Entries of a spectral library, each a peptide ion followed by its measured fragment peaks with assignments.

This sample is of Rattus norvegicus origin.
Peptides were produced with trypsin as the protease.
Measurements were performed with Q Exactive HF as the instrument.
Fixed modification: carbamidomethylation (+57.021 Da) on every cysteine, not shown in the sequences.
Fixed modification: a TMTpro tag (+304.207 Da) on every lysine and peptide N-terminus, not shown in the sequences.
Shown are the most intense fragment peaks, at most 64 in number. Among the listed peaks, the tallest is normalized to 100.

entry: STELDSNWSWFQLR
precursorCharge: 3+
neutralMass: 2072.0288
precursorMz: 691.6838
peak_list:
  110.0713: 4
  120.0808: 13  # imm F
  136.0757: 5
  158.0925: 5  # y1-NH3
  159.0917: 86  # imm W
  170.0600: 3
  175.1190: 21  # y1
  202.0823: 3  # int(SN)
  229.1184: 7  # int(LD)
  230.1703: 5
  246.1238: 3  # int(WS-CO)
  271.1766: 4  # y2-NH3
  274.1188: 8  # int(WS)
  276.1344: 5  # int(FQ)
  288.2032: 8  # y2
  305.2145: 7  # cleaved tag
  348.2569: 4
  392.2466: 7  # b1
  399.2350: 4  # y3-NH3
  416.2620: 12  # y3
  418.2989: 5
  451.3202: 7
  465.3356: 4
  475.2837: 7  # b2-H2O
  493.2945: 12  # b2
  546.3034: 4  # y4-NH3
  563.3302: 39  # y4
  578.3732: 4
  594.3416: 8  # a3
  604.3259: 4  # b3-H2O
  620.3759: 3
  621.3337: 4
  622.3371: 72  # b3
  652.3049: 3
  707.4267: 4  # a4
  732.3832: 5  # y5-NH3
  735.4218: 21  # b4
  749.4098: 59  # y5
  836.4414: 100  # y6
  838.5177: 3
  850.4476: 38  # b5
  919.4692: 11  # b6-H2O
  937.4796: 14  # b6
  999.6564: 9
  1005.5009: 4  # y7-NH3
  1022.5219: 38  # y7
  1033.5103: 11  # b7-H2O
  1051.5236: 34  # b7
  1119.5385: 5  # y8-NH3
  1136.5664: 9  # y8
  1160.5381: 3
  1176.5619: 4
  1206.5704: 8  # y9-NH3
  1209.7921: 6
  1220.7749: 3
  1223.5948: 7  # y9
  1237.6021: 5  # b8
  1279.6136: 5
  1296.8254: 5
  1306.6213: 5  # b9-H2O
  1321.5953: 6  # y10-NH3
  1338.6244: 4  # y10
  1381.9103: 11
  2056.0103: 4
Reliability: almost certain

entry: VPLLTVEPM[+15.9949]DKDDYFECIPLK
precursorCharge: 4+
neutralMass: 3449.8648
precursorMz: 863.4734
peak_list:
  110.0713: 3
  120.0808: 5  # imm F
  136.0758: 4  # imm Y
  173.1285: 2  # int(TV-CO)
  183.1493: 6  # int(PL-CO)
  197.1286: 2
  201.1235: 2  # int(TV)
  211.1442: 3  # int(PL)
  230.1704: 3
  246.1272: 2
  305.2147: 5  # cleaved tag
  323.2254: 4
  348.2569: 2
  376.2883: 5  # a1
  388.2897: 3
  404.2834: 35  # b1
  407.2655: 2
  451.3204: 28  # y1
  548.3737: 2
  564.4045: 13  # y2
  614.4203: 20  # b3
  660.4576: 3
  661.4577: 100  # y3
  663.4009: 3
  727.5047: 19  # b4
  774.5419: 4  # y4
  792.4239: 3  # int(PM[+15.9949]DK)
  810.5416: 32  # b5-H2O
  828.5519: 20  # b5
  845.5609: 2
  846.5455: 5
  907.4519: 3  # int(PM[+15.9949]DKD)
  909.6104: 9  # b6-H2O
  927.6208: 6  # b6
  934.5723: 2  # y5
  958.4802: 3
  1022.4786: 9  # int(PM[+15.9949]DKDD)
  1056.6639: 18  # b7
  1083.5757: 3
  1133.5110: 2
  1157.5471: 4
  1185.5411: 4
  1268.6127: 2
  1304.6176: 4
  1332.6125: 4
  1397.6565: 4
  1428.7817: 2
  1461.6552: 9
  1466.6782: 3
  1478.6815: 2
  1530.6768: 8
  1542.8680: 2
  1557.6842: 2
  1593.6902: 3
  1621.6832: 4
  2078.1411: 4  # b13
  2241.2000: 3  # b14
  2331.2241: 4  # y14-CH4SO
  2395.2222: 3  # y14
  2506.2490: 2  # y15-H2O
  2517.3120: 3  # b16
  2586.3379: 4
  2587.4131: 7
  2677.3425: 2  # b17
Reliability: almost certain

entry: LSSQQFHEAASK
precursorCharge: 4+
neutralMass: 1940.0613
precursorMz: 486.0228
peak_list:
  110.0712: 93  # imm H
  120.0807: 15  # imm F
  125.1073: 6
  173.1284: 28
  201.1233: 15
  230.1702: 13
  233.1803: 6
  257.1397: 7  # int(FH-CO)
  267.1079: 18  # int(HE)
  285.1344: 16  # int(FH)
  305.2143: 22  # cleaved tag
  323.2250: 91
  364.2515: 16
  388.2880: 12
  414.1774: 9  # int(FHE)
  440.2830: 6
  451.3199: 89  # y1
  461.2680: 12
  479.2784: 9
  520.3052: 7
  538.3520: 100  # y2
  607.3369: 8
  609.3890: 46  # y3
  648.3638: 10
  680.4268: 45  # y4
  735.3962: 20
  791.4597: 9  # y5-H2O
  795.4319: 15
  809.4688: 37  # y5
  848.4800: 8  # b5
  854.4692: 6
  882.4636: 21
  904.4936: 8
  932.4906: 12
  946.5284: 21  # y6
  967.5526: 6  # a6
  991.5281: 19
  995.5486: 18  # b6
  1002.4975: 7
  1019.5235: 16
  1061.5336: 22
  1087.5870: 8
  1104.6134: 34  # a7
  1120.5701: 11
  1131.5400: 7
  1132.6140: 25  # b7
  1148.5645: 38
  1202.5752: 7
  1219.5984: 23
  1233.6534: 16  # a8
  1244.6245: 10  # b8-NH3
  1261.6492: 44  # b8
  1290.6379: 9
  1304.6893: 6  # a9
  1315.6620: 8  # b9-NH3
  1332.6882: 29  # b9
  1403.7231: 6  # b10
  1579.8071: 7
  1584.8313: 6
  1667.8470: 8
  1671.8610: 17
  1740.9559: 6
  1809.9695: 9
  1827.9869: 16
Reliability: almost certain